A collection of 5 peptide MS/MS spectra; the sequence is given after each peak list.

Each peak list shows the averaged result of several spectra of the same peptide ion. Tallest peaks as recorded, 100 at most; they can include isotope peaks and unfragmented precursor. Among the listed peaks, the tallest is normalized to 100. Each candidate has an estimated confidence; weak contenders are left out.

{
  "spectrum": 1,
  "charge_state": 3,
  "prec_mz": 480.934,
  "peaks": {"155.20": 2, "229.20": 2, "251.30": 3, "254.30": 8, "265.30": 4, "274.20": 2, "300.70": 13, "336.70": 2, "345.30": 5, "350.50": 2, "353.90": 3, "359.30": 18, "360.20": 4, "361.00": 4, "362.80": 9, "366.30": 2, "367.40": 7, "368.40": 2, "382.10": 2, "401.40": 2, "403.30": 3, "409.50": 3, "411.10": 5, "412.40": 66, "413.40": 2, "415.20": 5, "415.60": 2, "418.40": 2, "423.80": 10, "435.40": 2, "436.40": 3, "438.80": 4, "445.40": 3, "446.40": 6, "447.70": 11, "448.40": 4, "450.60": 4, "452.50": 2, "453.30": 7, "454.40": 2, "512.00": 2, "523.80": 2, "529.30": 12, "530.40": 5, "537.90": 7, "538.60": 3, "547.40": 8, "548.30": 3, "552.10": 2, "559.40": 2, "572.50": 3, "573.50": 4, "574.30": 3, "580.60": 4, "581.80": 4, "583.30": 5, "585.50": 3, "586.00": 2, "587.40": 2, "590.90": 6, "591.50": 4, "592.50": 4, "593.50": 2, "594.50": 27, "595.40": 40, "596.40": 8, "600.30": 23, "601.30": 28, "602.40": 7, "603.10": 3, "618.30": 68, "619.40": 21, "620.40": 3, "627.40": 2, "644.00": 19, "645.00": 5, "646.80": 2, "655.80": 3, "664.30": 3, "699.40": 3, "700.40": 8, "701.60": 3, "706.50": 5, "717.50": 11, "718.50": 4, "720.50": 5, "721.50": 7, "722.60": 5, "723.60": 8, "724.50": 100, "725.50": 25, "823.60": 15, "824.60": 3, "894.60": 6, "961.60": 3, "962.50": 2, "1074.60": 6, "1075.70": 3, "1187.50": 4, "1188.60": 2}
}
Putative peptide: IKDTHEVLMNLK
Probability: 95%
Chemical formula: C63H109N17O19S; Monoisotopic mass: 1439.7806 Da; Backbone bonds with an ion: 3 of 11
Peak annotations:
359.30 y6^2+
362.80 b6^2+
412.40 b7^2+
423.80 y7^2+
595.40 b5
596.40 b5 isotope
600.30 y10^2+ or y5-H2O
601.30 y5-NH3
602.40 y5-NH3 isotope
618.30 y5
619.40 y5 isotope
717.50 y6
718.50 y6 isotope
724.50 b6
725.50 b6 isotope
823.60 b7
824.60 b7 isotope

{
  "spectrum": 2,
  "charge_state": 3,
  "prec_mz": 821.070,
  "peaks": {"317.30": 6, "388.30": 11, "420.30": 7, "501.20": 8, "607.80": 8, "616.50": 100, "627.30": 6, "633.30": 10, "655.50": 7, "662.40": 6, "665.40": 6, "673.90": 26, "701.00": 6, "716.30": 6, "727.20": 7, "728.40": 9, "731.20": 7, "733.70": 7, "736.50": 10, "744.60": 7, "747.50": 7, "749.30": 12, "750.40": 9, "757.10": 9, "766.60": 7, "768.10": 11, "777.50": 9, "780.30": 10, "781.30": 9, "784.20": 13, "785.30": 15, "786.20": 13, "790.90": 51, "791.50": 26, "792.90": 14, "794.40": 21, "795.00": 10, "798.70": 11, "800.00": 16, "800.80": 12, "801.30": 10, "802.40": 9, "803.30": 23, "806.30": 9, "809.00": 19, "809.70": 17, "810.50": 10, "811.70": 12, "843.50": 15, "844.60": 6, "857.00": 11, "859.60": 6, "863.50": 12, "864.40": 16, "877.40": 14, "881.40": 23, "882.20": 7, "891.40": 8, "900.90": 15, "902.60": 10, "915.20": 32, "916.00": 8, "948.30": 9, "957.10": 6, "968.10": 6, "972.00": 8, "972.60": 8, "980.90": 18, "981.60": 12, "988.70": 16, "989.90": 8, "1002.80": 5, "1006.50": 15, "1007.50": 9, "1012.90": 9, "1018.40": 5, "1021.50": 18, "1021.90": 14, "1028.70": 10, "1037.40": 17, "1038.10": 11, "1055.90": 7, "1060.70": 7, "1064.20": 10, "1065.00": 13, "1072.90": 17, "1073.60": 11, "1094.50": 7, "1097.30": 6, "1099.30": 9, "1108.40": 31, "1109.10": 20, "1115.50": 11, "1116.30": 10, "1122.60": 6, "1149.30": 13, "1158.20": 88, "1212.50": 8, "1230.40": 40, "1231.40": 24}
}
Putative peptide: IVDSAFTM(ox)SFDPQYDNLLAAVK
Probability: 99%
Chemical formula: C111H169N25O36S; Monoisotopic mass: 2460.1883 Da; Backbone bonds with an ion: 14 of 21
Peak annotations:
388.30 y4
501.20 y5
616.50 y11^2+
633.30 b6
673.90 y12^2+
716.30 b7-H2O
728.40 y7 or b13^2+
747.50 y13^2+
790.90 y14^2+
843.50 y8
844.60 y8 isotope
864.40 y15^2+
881.40 b8
915.20 y16^2+
980.90 b17^2+
988.70 y17^2+
1006.50 y9
1007.50 y9 isotope
1037.40 b18^2+
1072.90 b19^2+
1108.40 b20^2+
1115.50 b10
1116.30 b10 isotope
1158.20 b21^2+
1212.50 b11-H2O
1230.40 b11
1231.40 b11 isotope

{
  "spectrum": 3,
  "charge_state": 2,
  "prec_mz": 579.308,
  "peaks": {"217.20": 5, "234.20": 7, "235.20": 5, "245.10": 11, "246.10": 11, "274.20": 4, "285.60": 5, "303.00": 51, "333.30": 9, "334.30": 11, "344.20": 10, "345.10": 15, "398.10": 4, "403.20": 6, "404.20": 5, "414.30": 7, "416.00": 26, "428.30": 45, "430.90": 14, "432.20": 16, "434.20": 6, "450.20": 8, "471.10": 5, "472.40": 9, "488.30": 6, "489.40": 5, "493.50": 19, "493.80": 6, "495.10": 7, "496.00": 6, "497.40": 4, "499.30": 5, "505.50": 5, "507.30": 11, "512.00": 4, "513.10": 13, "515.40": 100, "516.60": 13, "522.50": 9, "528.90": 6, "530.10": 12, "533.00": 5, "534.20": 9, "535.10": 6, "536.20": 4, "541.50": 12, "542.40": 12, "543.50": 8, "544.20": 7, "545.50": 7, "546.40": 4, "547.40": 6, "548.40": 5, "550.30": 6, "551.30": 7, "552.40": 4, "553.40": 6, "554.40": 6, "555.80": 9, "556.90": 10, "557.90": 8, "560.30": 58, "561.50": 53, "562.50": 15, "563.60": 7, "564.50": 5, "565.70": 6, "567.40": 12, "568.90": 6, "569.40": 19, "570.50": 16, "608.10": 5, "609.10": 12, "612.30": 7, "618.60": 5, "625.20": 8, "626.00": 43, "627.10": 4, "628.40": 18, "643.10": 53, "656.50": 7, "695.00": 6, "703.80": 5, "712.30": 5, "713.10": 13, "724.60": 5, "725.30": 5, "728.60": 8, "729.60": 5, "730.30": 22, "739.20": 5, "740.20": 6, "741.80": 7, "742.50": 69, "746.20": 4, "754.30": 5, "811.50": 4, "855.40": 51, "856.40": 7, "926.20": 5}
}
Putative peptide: NGMINISPVGR
Probability: 99%
Chemical formula: C48H84N16O15S; Monoisotopic mass: 1156.6023 Da; Backbone bonds with an ion: 6 of 10
Peak annotations:
303.00 b3
398.10 b4-H2O
416.00 b4
428.30 y4
515.40 y5
516.60 y5 isotope
522.50 y10^2+
530.10 b5
625.20 b6-H2O
628.40 y6
643.10 b6
712.30 b7-H2O
730.30 b7
742.50 y7
855.40 y8
856.40 y8 isotope

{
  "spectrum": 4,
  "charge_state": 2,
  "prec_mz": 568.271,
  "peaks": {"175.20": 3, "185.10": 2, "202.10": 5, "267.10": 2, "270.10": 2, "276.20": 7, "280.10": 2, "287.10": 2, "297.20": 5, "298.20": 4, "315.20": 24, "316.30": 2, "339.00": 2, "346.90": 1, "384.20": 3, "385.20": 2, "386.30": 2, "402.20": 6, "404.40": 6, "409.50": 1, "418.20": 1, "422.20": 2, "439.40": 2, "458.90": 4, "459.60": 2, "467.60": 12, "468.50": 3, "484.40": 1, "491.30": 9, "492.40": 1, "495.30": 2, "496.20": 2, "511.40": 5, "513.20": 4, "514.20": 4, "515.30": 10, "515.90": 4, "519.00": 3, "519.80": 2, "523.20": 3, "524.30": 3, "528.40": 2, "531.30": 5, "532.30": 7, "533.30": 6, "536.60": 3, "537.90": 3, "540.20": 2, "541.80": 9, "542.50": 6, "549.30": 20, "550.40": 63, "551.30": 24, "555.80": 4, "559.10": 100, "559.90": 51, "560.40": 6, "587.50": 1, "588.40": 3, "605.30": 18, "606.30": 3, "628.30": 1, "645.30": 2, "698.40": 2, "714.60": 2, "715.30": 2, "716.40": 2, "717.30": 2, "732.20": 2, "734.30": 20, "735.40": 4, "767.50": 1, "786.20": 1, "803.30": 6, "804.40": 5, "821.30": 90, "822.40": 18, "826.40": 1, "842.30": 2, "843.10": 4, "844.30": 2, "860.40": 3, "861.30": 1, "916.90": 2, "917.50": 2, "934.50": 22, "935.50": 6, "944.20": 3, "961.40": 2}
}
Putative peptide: NSLSENSQTR
Probability: 99%
Chemical formula: C43H74N16O20; Monoisotopic mass: 1134.5265 Da; Backbone bonds with an ion: 8 of 9
Peak annotations:
175.20 y1
202.10 b2
276.20 y2
297.20 b3-H2O
315.20 b3
384.20 b4-H2O
402.20 b4
404.40 y3
467.60 y8^2+
491.30 y4
492.40 y4 isotope
513.20 b5-H2O
531.30 b5
559.10 p-H2O^2+
588.40 y5-NH3
605.30 y5
606.30 y5 isotope
645.30 b6
717.30 y6-NH3
734.30 y6
735.40 y6 isotope
803.30 y7-H2O
821.30 y7
822.40 y7 isotope
860.40 b8
861.30 b8 isotope
934.50 y8
935.50 y8 isotope
961.40 b9

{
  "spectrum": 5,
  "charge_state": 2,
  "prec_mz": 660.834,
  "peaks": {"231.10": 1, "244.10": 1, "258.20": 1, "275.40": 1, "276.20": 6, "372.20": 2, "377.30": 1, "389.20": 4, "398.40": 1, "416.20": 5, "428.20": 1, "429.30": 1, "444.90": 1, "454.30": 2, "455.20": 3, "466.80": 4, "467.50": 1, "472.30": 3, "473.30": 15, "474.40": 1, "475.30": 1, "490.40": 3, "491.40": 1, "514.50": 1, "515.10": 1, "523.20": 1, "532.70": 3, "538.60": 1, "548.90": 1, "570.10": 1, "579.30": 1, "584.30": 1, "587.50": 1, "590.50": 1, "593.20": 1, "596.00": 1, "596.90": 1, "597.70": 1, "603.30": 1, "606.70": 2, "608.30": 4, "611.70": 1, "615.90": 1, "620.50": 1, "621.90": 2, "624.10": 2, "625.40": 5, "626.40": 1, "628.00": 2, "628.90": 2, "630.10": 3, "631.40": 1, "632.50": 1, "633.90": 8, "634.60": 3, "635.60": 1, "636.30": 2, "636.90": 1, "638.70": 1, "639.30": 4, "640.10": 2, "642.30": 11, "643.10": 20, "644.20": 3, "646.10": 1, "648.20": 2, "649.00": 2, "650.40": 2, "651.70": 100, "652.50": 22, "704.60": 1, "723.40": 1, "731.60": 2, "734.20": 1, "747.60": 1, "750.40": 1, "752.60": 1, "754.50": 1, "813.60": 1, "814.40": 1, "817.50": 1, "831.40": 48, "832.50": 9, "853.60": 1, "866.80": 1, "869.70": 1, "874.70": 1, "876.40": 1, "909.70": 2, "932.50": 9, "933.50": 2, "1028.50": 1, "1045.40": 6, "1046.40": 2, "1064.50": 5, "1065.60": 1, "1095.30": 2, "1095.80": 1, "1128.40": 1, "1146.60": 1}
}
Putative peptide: QFLTPTTC(cam)QPK
Probability: 99%
Chemical formula: C58H93N15O18S; Monoisotopic mass: 1319.6544 Da; Backbone bonds with an ion: 3 of 10
Peak annotations:
276.20 b2
389.20 b3
416.20 y7^2+
466.80 y8^2+
472.30 b4-H2O
473.30 b4-NH3
474.40 b4-NH3 isotope
490.40 b4
651.70 p-H2O^2+
831.40 y7
832.50 y7 isotope
932.50 y8
933.50 y8 isotope
1045.40 y9
1046.40 y9 isotope

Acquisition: The biological material was derived from Schizosaccharomyces pombe. The method of fragmentation was CID. The fragment scans are low resolution (about ±0.5 m/z).